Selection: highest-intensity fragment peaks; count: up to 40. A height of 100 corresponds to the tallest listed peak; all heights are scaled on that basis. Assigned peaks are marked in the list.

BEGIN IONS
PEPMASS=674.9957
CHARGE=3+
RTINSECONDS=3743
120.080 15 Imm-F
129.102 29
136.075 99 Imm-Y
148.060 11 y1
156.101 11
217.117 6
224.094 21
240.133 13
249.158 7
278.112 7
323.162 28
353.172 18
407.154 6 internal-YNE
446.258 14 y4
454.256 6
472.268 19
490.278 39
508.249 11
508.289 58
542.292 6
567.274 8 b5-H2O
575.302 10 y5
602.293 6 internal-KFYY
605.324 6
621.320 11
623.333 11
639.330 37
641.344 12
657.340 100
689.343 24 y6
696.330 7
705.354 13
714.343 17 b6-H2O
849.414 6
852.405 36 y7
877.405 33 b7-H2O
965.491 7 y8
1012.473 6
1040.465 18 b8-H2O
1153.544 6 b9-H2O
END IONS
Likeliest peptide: EPTEKFYYIYNEKGLE
Probability correct: 90%
Alternatives: none close
Modified residues: none
Molecular formula: C95H135N19O30
Mass error: +1.5 ppm
Matched intensity: 39%
Bonds covered: 6 of 15
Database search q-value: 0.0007
Protein: Complement C3 (C3, P01024)
Organism: Homo sapiens
Precursor neutral mass: 2021.965 Da
Order not shown by the fragments: E1-Y8, K13-L15

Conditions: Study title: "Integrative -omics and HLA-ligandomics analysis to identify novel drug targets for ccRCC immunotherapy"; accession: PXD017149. The sample originates from Homo sapiens. Sample details: material: tumor tissue; clinical group: clear cell renal cell carcinoma; extract: HLA class II peptides (Tü39 and L243 immunoprecipitation). Protease treatment was omitted before the peptides were measured. Which instrument and fragmentation? LTQ Orbitrap and HCD.